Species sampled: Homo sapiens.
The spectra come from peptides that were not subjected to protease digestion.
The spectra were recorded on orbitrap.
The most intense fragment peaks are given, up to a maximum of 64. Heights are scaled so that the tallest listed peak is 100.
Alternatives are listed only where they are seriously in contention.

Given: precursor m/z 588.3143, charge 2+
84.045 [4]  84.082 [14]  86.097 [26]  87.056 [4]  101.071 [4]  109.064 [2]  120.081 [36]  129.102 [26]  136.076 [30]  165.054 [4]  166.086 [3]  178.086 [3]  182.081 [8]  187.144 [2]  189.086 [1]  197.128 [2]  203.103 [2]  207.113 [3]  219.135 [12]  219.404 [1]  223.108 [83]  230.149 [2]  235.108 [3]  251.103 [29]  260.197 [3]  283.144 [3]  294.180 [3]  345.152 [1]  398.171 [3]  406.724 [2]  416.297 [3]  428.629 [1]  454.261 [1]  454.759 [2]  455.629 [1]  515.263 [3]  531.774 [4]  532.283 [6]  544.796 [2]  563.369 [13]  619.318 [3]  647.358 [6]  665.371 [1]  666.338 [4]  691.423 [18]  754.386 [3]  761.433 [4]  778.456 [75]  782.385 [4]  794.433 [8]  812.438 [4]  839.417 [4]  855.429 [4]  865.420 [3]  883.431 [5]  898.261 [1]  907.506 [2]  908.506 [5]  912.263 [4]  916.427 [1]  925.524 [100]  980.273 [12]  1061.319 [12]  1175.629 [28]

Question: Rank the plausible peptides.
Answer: SYFSQFRKI
Conf.: 99%
Not ruled out: -

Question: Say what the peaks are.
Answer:
260.197 y2 +KI
416.297 y3 +R
563.369 y4 +F
691.423 y5 +Q
778.456 y6 +S
925.524 y7 +F
544.796 y8²⁺ +Y
251.103 b2 +SY
398.171 b3 +F
916.427 b7
761.433 y6-NH3
907.506 y7-H2O
908.506 y7-NH3
454.261 y7-H2O²⁺
223.108 a2
207.113 internal FS-CO
235.108 internal FS
84.045 immonium Q-NH3
84.082 immonium K-NH3
86.097 immonium L/I
101.071 immonium Q
120.081 immonium F
136.076 immonium Y

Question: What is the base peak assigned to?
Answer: mz=925.524; ion=y7; description=the last 7 residues (FSQFRKI), charge 1+

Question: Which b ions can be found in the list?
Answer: b2, b3 and b7.

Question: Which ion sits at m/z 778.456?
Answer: The ion at m/z 778.456 is y6, corresponding to the last 6 residues (SQFRKI), charge 1+.